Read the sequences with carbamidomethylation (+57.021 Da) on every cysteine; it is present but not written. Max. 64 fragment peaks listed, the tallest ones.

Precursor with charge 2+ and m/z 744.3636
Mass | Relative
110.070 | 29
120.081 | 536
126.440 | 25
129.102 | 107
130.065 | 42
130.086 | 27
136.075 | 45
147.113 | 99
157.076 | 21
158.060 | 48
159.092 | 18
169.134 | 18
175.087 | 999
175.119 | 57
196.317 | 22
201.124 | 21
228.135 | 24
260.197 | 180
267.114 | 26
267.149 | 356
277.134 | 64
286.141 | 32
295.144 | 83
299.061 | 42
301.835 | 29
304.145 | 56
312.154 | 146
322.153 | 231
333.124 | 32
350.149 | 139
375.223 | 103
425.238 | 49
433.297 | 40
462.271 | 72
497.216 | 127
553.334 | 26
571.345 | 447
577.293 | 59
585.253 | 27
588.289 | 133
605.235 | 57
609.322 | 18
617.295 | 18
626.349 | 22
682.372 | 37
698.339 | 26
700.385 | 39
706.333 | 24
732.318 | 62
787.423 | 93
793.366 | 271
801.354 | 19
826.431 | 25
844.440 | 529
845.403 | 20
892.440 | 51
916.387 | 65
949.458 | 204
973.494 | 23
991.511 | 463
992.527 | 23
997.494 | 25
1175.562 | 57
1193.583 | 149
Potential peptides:
  FFW[Oxidation]FGSEPVDLK, probability 0.90
PTMs: oxidation on W3
Precursor mass error: -0.4 ppm
Explained intensity: 62%
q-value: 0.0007
Marked peaks: immonium F = 120.081; y1-H2O = 129.102; y1-NH3 = 130.086; y1 = 147.113; immonium W = 159.092; y2 = 260.197; a2 = 267.149; b2-H2O = 277.134; b2 = 295.144; internal-PVD = 312.154; internal-FW[Oxidation]-CO = 322.153; internal-FW[Oxidation] = 350.149; y3 = 375.223; internal-PVDL = 425.238; b3 = 497.216; y5-H2O = 553.334; y5 = 571.345; y10-H2O^2+ = 588.289; y6-H2O = 682.372; y6 = 700.385; y7 = 787.423; y8-H2O = 826.431; y8 = 844.440; y9-H2O = 973.494; y9 = 991.511; y10-H2O = 1175.562; y10 = 1193.583

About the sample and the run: This one is from Sordaria macrospora. Sample conditions: strain: R19027 (wild type); genotype: wild type; genome: PRJNA391581; material: mycelium; time: 7 days; medium: BMM liquid medium; method: trypsin digestion, pH 8. Digestion: trypsin.